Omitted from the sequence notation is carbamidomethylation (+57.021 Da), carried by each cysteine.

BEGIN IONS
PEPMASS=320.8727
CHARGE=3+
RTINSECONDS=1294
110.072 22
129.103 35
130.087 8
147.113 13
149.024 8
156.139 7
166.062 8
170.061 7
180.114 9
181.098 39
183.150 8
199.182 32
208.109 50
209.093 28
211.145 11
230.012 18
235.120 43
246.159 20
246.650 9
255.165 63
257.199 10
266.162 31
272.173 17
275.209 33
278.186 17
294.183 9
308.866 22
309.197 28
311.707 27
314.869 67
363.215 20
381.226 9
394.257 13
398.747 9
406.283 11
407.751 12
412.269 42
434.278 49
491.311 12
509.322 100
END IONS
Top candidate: QPLLPHKK
Certainty: confident
Modifications: none; Mass error: +4.8 ppm; Share of listed intensity explained: 75%; Bond coverage: 6 of 7; Protein's organism: Homo sapiens; Observed mass: 959.596 Da
Ion assignments:
- y4, 509.322
- precursor-H2O+++, 314.869
- y4++, 255.165
- b2-H2O, 208.109
- b4-H2O, 434.278
- int(PH), 235.120
- y3, 412.269
- y1-H2O, 129.103
- y2, 275.209
- int(HK), 266.162
- b2-NH3, 209.093
- y5++, 311.707
- H immonium, 110.072
- int(PHK), 363.215
- y7+++, 278.186
- y1, 147.113
- y3-H2O, 394.257
- y4-H2O, 491.311
- b7++, 407.751
- int(PL), 211.145
- y2-H2O, 257.199
- b7-H2O++, 398.747
- y4-NH3++, 246.650
- y1-NH3, 130.087
- int(PL-CO), 183.150

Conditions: Origin (species): Homo sapiens. The proteins had been digested by trypsin. Fragmentation technique: HCD.